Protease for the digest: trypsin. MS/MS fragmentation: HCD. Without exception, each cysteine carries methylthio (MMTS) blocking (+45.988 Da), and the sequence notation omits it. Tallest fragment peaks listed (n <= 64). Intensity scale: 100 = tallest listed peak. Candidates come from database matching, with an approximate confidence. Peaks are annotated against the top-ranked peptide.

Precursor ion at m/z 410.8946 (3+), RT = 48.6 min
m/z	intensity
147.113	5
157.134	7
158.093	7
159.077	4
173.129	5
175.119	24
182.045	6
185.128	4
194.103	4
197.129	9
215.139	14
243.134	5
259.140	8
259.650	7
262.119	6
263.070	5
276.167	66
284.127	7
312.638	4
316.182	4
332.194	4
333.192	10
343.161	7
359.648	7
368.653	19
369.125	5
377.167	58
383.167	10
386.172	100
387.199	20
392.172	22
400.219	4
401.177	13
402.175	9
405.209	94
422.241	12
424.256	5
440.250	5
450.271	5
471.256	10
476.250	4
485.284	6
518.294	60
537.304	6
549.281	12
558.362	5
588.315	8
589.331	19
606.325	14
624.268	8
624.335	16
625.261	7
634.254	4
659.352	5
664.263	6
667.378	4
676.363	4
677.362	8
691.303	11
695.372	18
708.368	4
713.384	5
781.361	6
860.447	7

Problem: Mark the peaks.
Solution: y3 405.21; y2 276.17; y4 518.29; y1 175.12; y3-H2O 387.20; y5 589.33; b7-H2O 695.37; b6-H2O 624.34; a2 215.14; y2-NH3 259.14; y4++ 259.65; int PSSA 343.16; y1-NH3 158.09; int AL-CO 157.13; y8 860.45; b5-H2O 537.30; b4-H2O 450.27; b2 243.13; b7 713.38; int KPSS 400.22; y3-H2O++ 194.10; int AL 185.13; int SA 159.08; y6 676.36

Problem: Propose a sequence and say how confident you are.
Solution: EIKPSSALETR
Estimated probability: 99%

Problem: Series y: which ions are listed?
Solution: y1, y2, y3, y4, y5, y6 and y8.

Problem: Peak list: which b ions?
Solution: b2 and b7.

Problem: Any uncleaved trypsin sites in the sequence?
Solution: Missed cleavages: none.